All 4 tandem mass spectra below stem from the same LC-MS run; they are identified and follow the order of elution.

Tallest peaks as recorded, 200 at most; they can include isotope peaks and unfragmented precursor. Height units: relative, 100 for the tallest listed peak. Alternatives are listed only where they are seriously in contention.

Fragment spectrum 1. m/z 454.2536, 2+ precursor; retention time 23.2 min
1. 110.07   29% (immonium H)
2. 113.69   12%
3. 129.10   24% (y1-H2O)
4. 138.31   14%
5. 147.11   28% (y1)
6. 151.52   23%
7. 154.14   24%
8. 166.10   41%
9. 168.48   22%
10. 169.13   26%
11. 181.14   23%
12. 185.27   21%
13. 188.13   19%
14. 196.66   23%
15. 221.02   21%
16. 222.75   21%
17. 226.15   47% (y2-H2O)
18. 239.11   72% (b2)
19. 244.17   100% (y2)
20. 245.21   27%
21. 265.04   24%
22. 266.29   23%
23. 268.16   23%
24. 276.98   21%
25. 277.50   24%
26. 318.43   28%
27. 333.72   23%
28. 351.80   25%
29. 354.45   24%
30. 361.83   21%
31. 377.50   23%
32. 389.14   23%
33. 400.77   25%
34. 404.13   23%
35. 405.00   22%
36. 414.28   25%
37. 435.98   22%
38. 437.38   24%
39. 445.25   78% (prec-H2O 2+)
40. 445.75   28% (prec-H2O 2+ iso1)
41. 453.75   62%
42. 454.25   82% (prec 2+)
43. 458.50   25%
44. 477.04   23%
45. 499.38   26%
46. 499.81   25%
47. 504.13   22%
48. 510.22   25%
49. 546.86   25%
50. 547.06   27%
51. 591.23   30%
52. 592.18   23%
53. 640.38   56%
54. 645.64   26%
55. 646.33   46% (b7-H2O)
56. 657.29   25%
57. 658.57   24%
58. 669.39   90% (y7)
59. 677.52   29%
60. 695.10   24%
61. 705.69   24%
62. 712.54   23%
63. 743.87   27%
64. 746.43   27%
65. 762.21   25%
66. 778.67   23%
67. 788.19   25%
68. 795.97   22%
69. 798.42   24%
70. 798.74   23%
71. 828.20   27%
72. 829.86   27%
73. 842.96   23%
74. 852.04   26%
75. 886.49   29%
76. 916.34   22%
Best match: HTPAGSLPK
P(correct): 0.90
Elemental formula: C40H66N12O12
Monoisotopic mass: 906.4923 Da
Precursor error: +0.4 ppm
Explained intensity: 28%
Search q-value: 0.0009
Observed mass: 906.493 Da
Residues whose order the peaks leave open: H1-T2, P3-L7

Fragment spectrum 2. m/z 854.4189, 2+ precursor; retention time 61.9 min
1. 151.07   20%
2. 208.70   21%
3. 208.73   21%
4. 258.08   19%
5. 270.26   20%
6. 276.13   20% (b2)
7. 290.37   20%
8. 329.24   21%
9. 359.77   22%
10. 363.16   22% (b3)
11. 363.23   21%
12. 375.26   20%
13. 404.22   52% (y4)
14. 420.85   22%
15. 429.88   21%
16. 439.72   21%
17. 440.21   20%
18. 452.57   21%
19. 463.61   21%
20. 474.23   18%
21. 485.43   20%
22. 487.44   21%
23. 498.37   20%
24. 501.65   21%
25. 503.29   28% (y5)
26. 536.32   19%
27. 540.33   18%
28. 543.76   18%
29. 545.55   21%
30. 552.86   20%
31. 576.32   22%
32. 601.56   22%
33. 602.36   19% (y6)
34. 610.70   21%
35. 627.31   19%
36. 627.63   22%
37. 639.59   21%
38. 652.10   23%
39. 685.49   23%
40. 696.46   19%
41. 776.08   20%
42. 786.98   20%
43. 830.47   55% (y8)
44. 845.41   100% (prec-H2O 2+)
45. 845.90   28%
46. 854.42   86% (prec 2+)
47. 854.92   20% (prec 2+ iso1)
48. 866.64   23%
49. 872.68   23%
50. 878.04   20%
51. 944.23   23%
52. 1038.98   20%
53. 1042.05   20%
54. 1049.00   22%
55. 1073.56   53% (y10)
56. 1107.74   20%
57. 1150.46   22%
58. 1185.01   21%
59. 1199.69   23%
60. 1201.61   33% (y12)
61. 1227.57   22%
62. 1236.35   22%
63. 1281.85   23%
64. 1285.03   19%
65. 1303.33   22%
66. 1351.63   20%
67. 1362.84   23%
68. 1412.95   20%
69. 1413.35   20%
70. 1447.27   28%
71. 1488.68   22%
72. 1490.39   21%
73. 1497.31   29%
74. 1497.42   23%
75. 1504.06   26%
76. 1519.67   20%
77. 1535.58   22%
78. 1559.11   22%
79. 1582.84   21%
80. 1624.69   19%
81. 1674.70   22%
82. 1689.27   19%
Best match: QFSGSGANEDIVVASAR
P(correct): 0.98
Elemental formula: C71H114N22O27
Monoisotopic mass: 1706.8224 Da
Precursor error: +0.5 ppm
Explained intensity: 24%
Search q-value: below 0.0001
Observed mass: 1706.823 Da
Residues whose order the peaks leave open: Q1-F2, G4-S5, G6-A7, N8-E9, D10-I11, A14-R17

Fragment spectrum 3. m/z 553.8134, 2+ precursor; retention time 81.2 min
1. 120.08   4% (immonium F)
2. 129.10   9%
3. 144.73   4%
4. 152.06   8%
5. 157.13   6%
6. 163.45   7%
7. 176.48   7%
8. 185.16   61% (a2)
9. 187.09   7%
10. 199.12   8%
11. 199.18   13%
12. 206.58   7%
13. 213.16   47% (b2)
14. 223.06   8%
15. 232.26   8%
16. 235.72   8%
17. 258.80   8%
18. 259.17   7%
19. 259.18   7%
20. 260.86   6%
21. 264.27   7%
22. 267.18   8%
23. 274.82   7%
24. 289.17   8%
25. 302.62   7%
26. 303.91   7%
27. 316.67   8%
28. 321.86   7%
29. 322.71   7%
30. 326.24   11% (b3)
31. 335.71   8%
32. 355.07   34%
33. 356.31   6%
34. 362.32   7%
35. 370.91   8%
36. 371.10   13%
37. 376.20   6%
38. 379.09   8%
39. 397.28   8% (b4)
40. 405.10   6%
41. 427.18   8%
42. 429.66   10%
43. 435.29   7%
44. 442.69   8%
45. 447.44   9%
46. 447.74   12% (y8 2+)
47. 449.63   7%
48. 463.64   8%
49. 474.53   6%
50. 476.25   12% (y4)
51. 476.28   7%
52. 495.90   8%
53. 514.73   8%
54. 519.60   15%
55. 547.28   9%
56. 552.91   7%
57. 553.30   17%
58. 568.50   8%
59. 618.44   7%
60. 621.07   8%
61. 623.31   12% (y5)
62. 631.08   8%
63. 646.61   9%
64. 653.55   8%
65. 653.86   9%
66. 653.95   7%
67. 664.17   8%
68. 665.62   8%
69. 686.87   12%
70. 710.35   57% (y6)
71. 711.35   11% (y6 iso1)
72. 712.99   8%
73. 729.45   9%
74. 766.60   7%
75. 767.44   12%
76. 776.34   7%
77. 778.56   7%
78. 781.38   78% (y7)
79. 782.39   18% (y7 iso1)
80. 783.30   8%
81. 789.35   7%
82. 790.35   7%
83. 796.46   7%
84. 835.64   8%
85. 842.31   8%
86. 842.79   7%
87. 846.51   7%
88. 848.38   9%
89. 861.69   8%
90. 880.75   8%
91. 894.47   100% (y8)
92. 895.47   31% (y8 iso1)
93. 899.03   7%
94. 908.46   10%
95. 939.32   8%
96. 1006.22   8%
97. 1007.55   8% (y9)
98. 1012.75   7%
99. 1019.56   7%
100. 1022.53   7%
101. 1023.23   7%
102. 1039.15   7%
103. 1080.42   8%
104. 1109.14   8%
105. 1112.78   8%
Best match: VLLASFATER
P(correct): 0.99
Elemental formula: C50H83N13O15
Monoisotopic mass: 1105.6132 Da
Precursor error: -0.8 ppm
Explained intensity: 39%
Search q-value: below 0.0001
Observed mass: 1105.612 Da
Residues whose order the peaks leave open: A7-R10

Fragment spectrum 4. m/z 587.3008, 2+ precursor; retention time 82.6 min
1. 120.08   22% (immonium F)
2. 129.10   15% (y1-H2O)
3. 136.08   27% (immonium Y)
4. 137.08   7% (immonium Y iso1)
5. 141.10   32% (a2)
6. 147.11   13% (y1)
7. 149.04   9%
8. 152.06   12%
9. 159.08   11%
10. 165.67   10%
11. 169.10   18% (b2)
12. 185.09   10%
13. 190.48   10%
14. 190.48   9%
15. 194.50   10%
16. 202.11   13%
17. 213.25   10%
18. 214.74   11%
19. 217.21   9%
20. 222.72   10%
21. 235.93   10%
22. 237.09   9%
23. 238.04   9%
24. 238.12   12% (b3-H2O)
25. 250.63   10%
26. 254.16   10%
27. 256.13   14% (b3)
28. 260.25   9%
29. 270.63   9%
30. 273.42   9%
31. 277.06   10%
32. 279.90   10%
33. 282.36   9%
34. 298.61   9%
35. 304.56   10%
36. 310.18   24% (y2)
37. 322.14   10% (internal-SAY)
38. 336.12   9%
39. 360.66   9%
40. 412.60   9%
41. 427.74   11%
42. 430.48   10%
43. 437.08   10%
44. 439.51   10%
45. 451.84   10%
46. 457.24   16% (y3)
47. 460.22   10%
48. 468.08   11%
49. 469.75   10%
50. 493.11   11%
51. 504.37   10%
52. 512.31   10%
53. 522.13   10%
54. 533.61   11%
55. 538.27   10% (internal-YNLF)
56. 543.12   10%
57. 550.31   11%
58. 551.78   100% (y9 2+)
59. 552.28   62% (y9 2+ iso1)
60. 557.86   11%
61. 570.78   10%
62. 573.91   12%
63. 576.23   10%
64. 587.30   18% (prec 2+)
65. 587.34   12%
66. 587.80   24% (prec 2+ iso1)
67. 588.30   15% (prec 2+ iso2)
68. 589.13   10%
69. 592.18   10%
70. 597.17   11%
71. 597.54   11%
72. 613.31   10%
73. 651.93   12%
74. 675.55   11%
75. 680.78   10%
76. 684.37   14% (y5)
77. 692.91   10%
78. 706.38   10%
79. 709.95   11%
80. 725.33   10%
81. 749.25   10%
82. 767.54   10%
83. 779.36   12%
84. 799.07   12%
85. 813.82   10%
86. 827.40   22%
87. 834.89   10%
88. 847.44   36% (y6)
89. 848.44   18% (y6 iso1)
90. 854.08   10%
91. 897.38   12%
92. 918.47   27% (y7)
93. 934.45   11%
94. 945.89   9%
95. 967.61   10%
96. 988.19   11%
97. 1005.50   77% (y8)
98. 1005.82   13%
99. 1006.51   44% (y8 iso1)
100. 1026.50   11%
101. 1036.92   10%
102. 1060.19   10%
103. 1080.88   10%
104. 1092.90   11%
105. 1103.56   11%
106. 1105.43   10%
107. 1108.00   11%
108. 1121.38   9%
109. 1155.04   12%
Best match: APSAYNLFYK
P(correct): 0.99
Elemental formula: C57H80N12O15
Monoisotopic mass: 1172.5866 Da
Precursor error: +0.4 ppm
Explained intensity: 43%
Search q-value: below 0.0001
Observed mass: 1172.587 Da
Residues whose order the peaks leave open: N6-L7

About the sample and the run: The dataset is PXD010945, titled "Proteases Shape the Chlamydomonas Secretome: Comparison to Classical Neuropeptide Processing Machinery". Biological source: Chlamydomonas reinhardtii. The sample: material: soluble secretome of mating gametes; extract: SDS-PAGE gel slice, tryptic digest. Digestion was done with trypsin. MS/MS acquired on Orbitrap Fusion.